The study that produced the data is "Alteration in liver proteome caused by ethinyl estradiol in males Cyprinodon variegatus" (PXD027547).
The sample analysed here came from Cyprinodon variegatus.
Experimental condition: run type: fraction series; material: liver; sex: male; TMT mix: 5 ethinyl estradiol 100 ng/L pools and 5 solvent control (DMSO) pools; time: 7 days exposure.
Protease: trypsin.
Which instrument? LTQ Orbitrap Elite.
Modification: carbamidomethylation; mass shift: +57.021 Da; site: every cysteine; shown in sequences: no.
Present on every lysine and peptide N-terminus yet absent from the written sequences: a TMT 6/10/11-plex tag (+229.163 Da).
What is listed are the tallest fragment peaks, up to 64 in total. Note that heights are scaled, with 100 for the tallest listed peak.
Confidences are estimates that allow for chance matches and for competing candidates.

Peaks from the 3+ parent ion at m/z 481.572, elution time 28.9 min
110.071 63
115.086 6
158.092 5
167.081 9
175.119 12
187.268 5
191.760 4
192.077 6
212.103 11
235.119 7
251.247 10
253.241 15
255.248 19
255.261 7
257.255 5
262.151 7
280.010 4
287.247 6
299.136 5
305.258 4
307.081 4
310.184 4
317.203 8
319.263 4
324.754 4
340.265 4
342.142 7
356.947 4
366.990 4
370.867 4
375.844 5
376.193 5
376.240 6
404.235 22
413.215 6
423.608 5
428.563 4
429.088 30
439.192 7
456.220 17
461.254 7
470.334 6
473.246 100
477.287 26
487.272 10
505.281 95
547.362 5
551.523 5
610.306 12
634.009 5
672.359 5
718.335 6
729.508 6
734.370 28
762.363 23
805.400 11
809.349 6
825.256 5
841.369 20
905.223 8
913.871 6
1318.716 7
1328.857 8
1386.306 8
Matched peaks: imm. H 110.071, y(1)-17 158.092, y(1) 175.119, internal PN 212.103, internal HP 235.119, y(2) 262.151, internal PNS 299.136, b(1) 317.203, y(3) 376.193, a(2) 376.240, b(2) 404.235, y(4)-17 456.220, y(4) 473.246, a(3) 477.287, b(3)-18 487.272, b(3) 505.281, y(5) 610.306, a(5) 734.370, b(5) 762.363, y(7) 841.369
First choice: SSTPCAHPNSR [0.99]
Modifications: only the fixed ones
Theoretical neutral mass: 1441.6935 Da
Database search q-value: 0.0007
Peptide ends: one end was not made by the enzyme
Residues the ladder does not order: none